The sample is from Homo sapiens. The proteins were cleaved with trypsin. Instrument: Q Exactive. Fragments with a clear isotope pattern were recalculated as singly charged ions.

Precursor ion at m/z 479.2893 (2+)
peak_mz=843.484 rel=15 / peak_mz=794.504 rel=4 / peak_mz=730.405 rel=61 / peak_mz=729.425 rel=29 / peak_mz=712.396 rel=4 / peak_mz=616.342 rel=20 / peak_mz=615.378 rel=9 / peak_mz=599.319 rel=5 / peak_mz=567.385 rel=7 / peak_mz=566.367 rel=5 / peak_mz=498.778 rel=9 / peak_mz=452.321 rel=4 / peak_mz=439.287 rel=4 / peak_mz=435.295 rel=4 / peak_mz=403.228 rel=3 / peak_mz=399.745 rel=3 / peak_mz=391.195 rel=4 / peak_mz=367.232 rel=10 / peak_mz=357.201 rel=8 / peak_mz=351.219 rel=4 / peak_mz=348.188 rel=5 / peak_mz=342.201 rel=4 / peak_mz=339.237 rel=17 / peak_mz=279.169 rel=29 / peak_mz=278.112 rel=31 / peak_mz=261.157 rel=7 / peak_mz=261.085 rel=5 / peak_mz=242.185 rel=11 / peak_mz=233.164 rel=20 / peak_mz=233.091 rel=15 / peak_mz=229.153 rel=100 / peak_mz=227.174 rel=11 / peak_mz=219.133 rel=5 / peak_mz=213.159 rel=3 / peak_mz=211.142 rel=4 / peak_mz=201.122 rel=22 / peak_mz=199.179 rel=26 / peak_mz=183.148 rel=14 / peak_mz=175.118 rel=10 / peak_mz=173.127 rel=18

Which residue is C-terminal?
The residue is leucine or isoleucine (L/I).

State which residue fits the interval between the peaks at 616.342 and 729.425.
A residue mass of 113.084, that of leucine or isoleucine (L/I), matches the observed gap of 113.083.

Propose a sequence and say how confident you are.
YNLKPIPL [strong]

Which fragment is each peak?
y2-H2O	211.142
y2	229.153
b2-NH3	261.085
b2	278.112
int. LKP	339.237
b3	391.195
y4	439.287
int. LKPI	452.321
y5	567.385
b5-NH3	599.319
b5	616.342
b6-NH3	712.396
b6	729.425
y7	794.504

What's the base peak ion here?
For m/z 229.153, the assignment is y2: the last 2 residues (PL), charge 1+.